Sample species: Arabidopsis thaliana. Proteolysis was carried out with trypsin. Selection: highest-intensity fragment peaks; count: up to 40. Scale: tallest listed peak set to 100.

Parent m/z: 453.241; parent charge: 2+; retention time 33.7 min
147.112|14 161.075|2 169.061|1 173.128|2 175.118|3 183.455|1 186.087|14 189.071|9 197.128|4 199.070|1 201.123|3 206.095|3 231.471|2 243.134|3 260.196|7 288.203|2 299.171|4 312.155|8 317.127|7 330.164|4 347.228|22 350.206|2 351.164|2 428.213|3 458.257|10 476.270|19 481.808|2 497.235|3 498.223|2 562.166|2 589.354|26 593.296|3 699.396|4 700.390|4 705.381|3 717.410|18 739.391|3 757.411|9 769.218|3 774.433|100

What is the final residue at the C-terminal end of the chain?
The residue is lysine (K).

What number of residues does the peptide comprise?
Number of residues: 8.

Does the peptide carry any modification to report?
No, none to report.

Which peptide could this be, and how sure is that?
MGQIESIK, very strong, 99%

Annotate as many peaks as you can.
147.112 = y_1 | 260.196 = y_2 | 347.228 = y_3 | 476.270 = y_4 | 589.354 = y_5 | 717.410 = y_6 | 774.433 = y_7 | 189.071 = b_2 | 317.127 = b_3 | 458.257 = y_4-H2O | 699.396 = y_6-H2O | 700.390 = y_6-NH3 | 350.206 = y_6-H2O^2 | 757.411 = y_7-NH3 | 161.075 = a_2 | 173.128 = SI-CO internal | 186.087 = GQ internal | 201.123 = SI internal | 243.134 = IE internal | 299.171 = GQI internal | 312.155 = IES-H2O internal | 330.164 = IES internal | 428.213 = GQIE internal

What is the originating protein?
Probable alpha,alpha-trehalose-phosphate synthase [UDP-forming] 11 (TPS11, Q9ZV48), residues 299 to 306 (shared; other genes: 3).

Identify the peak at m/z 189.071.
m/z: 189.071 | Ion: b_2 | Description: the first 2 residues (MG), charge 1+

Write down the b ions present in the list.
b2 and b3.

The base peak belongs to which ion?
Assignment for m/z 774.433: y_7, i.e. the last 7 residues (GQIESIK), charge 1+.